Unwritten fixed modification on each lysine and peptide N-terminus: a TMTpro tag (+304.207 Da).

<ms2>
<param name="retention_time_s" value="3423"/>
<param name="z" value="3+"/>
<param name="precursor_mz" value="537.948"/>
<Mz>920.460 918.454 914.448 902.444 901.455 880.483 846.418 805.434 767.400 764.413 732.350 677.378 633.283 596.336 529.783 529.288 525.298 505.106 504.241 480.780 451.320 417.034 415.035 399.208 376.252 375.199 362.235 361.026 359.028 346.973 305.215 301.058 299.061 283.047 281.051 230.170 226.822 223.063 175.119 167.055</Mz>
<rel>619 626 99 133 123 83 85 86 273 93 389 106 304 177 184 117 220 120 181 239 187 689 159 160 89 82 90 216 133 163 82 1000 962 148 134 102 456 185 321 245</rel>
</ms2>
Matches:
1. GYANGLVEEAER - 0.99
Monoisotopic mass: 1610.8225 Da
Share of listed intensity explained: 22%
Bonds covered: 9 of 11
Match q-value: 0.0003
Source protein: Uncharacterized protein (Bd2386, Q6MKK2)
Protein's organism: Bdellovibrio bacteriovorus
Fragment assignments: y1 = 175.119, cleaved tag = 305.215, b1 = 362.235, y3 = 375.199, y4 = 504.241, b2 = 525.298, b3 = 596.336, y5 = 633.283, y6 = 732.350, b5 = 767.400, b6 = 880.483

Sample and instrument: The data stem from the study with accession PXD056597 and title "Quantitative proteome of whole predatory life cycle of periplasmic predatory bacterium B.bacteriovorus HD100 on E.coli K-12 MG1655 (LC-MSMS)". Source species: Bdellovibrio bacteriovorus HD100. Recorded for this sample: strain: HD100 and K-12 MG1655; material: cell pellet; genotype: wild type; medium: Ca/HEPES buffer. The protease here was trypsin. Instrument | Orbitrap Fusion Lumos.